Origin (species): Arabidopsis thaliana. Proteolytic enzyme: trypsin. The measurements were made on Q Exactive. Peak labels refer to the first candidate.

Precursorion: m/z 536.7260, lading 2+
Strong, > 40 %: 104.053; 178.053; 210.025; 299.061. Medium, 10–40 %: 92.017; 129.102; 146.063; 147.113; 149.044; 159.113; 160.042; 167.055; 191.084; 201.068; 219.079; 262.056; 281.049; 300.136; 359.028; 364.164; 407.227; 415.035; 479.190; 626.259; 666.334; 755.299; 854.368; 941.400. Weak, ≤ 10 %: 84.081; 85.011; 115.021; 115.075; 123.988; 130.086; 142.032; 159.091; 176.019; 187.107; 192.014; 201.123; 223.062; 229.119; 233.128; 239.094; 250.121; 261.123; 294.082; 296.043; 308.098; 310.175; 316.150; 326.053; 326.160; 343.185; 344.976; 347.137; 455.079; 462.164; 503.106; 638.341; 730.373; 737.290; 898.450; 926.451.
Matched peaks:
84.081	K-NH3 immonium
104.053	M immonium
129.102	y1-H2O
130.086	y1-NH3
147.113	y1
191.084	a2
201.068	b2-H2O
219.079	b2
250.121	y2
300.136	b3-H2O
316.150	int SVE
347.137	y3-NH3
364.164	y3
462.164	y4-NH3
479.190	y4
626.259	y5
737.290	y6-H2O
755.299	y6
854.368	y7
941.400	y8
Candidates, best first: {"MSVEFDNCK": "very strong, 99%"}
PTMs: none
Formula: C44H69N11O16S2
Monoisotopic mass: 1071.4365 Da
Error: +0.9 ppm
Intensity explained: 37%
Bonds covered: 8 of 8
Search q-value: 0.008
Taxon: Arabidopsis thaliana
Order taken from the database: none